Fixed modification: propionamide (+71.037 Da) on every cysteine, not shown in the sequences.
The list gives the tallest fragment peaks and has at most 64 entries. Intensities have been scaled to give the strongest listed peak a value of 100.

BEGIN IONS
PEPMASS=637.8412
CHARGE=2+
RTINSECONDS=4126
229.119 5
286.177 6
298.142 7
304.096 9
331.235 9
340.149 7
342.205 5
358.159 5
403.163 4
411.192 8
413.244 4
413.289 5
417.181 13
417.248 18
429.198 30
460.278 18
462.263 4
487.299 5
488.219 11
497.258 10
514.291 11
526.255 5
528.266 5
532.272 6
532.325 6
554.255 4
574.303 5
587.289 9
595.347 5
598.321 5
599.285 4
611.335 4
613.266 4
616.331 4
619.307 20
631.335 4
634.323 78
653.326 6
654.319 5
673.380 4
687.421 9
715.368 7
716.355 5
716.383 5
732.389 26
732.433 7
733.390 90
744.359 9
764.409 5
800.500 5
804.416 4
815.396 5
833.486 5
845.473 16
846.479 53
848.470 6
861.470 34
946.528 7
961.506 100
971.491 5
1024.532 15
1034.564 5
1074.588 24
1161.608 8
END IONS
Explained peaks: y3 = 331.235, y4 = 460.278, y5 = 634.323, y6 = 733.390, y7 = 846.479, y8 = 961.506, y9 = 1074.588, b4 = 429.198, b7 = 815.396, b4-18 = 411.192, a3 = 286.177, internal ID = 229.119, internal CE = 304.096, internal EID-18 = 340.149, internal IDL = 342.205, internal EID = 358.159, internal VCE = 403.163, internal CEL = 417.181, internal CELA = 488.219
Best candidate: AEIDLVCELAK
Match probability: 99%
PTMs: only the fixed ones
Chemical formula: C55H95N13O19S
Calculated mass: 1273.6588 Da
Matched intensity: 57%
Bonds covered: 7 of 10
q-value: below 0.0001
Protein: Monofunctional C1-tetrahydrofolate synthase, mitochondrial (MTHFD1L, Q6UB35)
Protein's organism: Homo sapiens
Likely co-fragmented peptide: IGASTLLSDIER/2 at m/z 637.85, with y3 = 417.248, y4 = 532.272, y5 = 619.307, y6 = 732.389, y7 = 845.473, y8 = 946.528, y11 = 1161.608

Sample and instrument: Species: Homo sapiens. Conditions of this sample: material: cerebral cortex; clinical group: chronic traumatic encephalopathy; extract: sarkosyl-insoluble fraction. Enzyme used for proteolysis: trypsin. Instrument | timsTOF Pro.